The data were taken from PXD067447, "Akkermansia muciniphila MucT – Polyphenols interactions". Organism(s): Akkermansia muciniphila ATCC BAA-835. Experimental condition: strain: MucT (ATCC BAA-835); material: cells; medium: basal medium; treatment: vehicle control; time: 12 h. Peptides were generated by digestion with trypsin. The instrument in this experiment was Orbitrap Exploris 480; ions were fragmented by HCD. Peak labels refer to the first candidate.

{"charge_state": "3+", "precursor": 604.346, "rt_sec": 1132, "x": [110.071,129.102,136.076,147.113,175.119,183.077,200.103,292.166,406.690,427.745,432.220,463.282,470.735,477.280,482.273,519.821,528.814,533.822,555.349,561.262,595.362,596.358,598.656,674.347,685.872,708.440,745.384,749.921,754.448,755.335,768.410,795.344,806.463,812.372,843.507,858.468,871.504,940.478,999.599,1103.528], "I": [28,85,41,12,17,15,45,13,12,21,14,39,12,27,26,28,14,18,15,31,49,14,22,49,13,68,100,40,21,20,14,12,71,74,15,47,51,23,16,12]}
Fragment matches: [(175.119, "y(1)+"), (183.077, "b(2)-NH3+"), (200.103, "b(2)+"), (427.745, "b(7)++"), (432.220, "y(3)+"), (477.280, "b(8)++"), (533.822, "b(9)++"), (561.262, "y(4)+"), (674.347, "y(5)+"), (685.872, "y(11)++"), (745.384, "y(6)+"), (749.921, "y(12)++"), (806.463, "y(13)++"), (858.468, "y(7)+")]
Suggested sequence: AQIKRQEVIALEQER (99%)
Molecular formula: C77H135N25O25; Calculated monoisotopic mass: 1810.0061 Da; Explained intensity: 41%; Backbone bonds with an ion: 10 of 14; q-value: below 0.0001; Source protein: Outer membrane chaperone Skp (OmpH) (Amuc_0405, B2UND1); Observed mass: 1810.016 Da
Probable second peptide in the scan: LRPDLIYKGPMNHEK, charge 3, m/z 604.33; its peaks: y(1)+ 147.113, b(4)+ 482.273, b(6)+ 708.440, y(7)+ 812.372, b(7)+ 871.504, b(8)+ 999.599, y(9)+ 1103.528